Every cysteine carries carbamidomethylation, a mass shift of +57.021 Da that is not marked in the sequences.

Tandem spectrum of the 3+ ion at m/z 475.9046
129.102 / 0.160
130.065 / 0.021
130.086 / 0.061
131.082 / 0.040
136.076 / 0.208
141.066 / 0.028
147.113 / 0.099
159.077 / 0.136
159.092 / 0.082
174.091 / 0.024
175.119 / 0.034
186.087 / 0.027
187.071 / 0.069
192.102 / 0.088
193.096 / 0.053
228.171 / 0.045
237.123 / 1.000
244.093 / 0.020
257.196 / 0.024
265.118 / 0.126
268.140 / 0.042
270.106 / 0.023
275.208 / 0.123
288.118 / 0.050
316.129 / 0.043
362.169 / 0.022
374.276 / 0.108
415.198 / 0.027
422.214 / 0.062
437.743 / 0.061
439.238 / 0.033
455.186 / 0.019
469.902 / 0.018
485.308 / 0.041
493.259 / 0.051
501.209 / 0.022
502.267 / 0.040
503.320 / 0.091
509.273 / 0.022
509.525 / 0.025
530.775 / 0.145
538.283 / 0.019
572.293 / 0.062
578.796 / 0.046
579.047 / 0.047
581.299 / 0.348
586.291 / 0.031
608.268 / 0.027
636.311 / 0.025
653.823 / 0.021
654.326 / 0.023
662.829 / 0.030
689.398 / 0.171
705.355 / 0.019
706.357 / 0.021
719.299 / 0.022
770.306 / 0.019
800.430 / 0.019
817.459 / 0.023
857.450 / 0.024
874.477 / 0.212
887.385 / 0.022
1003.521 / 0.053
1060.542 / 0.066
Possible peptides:
* TYTGEGQWEVKK (confidence 0.99)
Modified residues: none
Elemental formula: C64H96N16O21
Theoretical neutral mass: 1424.6936 Da
Precursor mass error: -1.1 ppm
Source protein: Protein SEC13 homolog (SEC13, P55735)
Location: 133-144
Observed mass: 1424.692 Da
Marked peaks:
129.102 / 0.160 <y1-H2O>
130.065 / 0.021 <?>
130.086 / 0.061 <y1-NH3>
131.082 / 0.040 <internal TG-CO>
136.076 / 0.208 <imm(Y)>
141.066 / 0.028 <internal TG-H2O>
147.113 / 0.099 <y1>
159.077 / 0.136 <internal TG>
159.092 / 0.082 <imm(W)>
174.091 / 0.024 <?>
175.119 / 0.034 <?>
186.087 / 0.027 <internal GQ>
187.071 / 0.069 <internal GE>
192.102 / 0.088 <?>
193.096 / 0.053 <?>
228.171 / 0.045 <internal VK>
237.123 / 1.000 <a2>
244.093 / 0.020 <internal GEG>
257.196 / 0.024 <y2-H2O>
265.118 / 0.126 <b2>
268.140 / 0.042 <?>
270.106 / 0.023 <?>
275.208 / 0.123 <y2>
288.118 / 0.050 <internal TGE>
316.129 / 0.043 <internal WE>
362.169 / 0.022 <?>
374.276 / 0.108 <y3>
415.198 / 0.027 <internal WEV>
422.214 / 0.062 <?>
437.743 / 0.061 <y7 2+>
439.238 / 0.033 <?>
455.186 / 0.019 <?>
469.902 / 0.018 <p-H2O 3+>
485.308 / 0.041 <y4-H2O>
493.259 / 0.051 <y8-H2O 2+>
501.209 / 0.022 <internal EGQW>
502.267 / 0.040 <y8 2+>
503.320 / 0.091 <y4>
509.273 / 0.022 <?>
509.525 / 0.025 <?>
530.775 / 0.145 <y9 2+>
538.283 / 0.019 <?>
572.293 / 0.062 <y10-H2O 2+>
578.796 / 0.046 <?>
579.047 / 0.047 <?>
581.299 / 0.348 <y10 2+>
586.291 / 0.031 <?>
608.268 / 0.027 <?>
636.311 / 0.025 <?>
653.823 / 0.021 <y11-H2O 2+>
654.326 / 0.023 <y11-H2O 2+ M+1>
662.829 / 0.030 <y11 2+>
689.398 / 0.171 <y5>
705.355 / 0.019 <?>
706.357 / 0.021 <?>
719.299 / 0.022 <b7-H2O>
770.306 / 0.019 <?>
800.430 / 0.019 <y6-NH3>
817.459 / 0.023 <y6>
857.450 / 0.024 <y7-NH3>
874.477 / 0.212 <y7>
887.385 / 0.022 <?>
1003.521 / 0.053 <y8>
1060.542 / 0.066 <y9>

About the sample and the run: Sample organism: Homo sapiens. Fragmentation by HCD.